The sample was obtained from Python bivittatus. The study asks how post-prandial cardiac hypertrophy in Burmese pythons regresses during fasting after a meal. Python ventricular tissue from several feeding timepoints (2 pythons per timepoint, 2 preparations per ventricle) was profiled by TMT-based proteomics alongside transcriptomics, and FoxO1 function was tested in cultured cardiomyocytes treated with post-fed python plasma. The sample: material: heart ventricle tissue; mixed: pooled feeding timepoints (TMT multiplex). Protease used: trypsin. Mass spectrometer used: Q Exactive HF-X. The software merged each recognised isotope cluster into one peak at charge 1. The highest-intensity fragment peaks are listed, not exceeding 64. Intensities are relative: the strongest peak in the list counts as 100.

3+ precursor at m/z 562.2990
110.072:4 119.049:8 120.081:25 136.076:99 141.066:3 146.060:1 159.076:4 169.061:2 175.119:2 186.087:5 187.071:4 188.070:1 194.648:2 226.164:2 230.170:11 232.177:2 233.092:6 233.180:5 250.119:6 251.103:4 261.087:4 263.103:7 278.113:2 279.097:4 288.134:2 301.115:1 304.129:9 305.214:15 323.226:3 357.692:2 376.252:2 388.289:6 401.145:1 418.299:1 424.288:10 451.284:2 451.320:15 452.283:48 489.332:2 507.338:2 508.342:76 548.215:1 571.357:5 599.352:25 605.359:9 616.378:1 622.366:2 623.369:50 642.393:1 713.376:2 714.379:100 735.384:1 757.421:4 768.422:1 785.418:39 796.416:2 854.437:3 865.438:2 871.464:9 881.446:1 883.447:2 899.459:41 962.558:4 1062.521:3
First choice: [TMTpro]-FFDANYDGK[TMTpro]
Reliability: 0.99
Mods: a TMTpro tag on the N-terminus and a TMTpro tag on K9 | Calculated monoisotopic mass: 1683.8754 Da | Intensity explained: 86% | Bonds covered: 8 of 8 | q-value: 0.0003 | Order taken from the database: none
Annotation:
mz,ion
714.379,b3
136.076,imm(Y)
508.342,y2
623.369,y3
452.283,b1
899.459,b5
785.418,b4
120.081,imm(F)
599.352,b2
451.320,y1
305.214,tag ion
424.288,a1
605.359,y3-H2O
871.464,a5
263.103,int FD
250.119,int NY-CO
186.087,int AN
571.357,a2
159.076,int DA-CO
251.103,int YD-CO
757.421,a4
279.097,int YD
187.071,int DA
1062.521,b6
226.164,y1++
278.113,int NY
883.447,y5-NH3
768.422,y4-H2O
881.446,b5-H2O
301.115,int DAN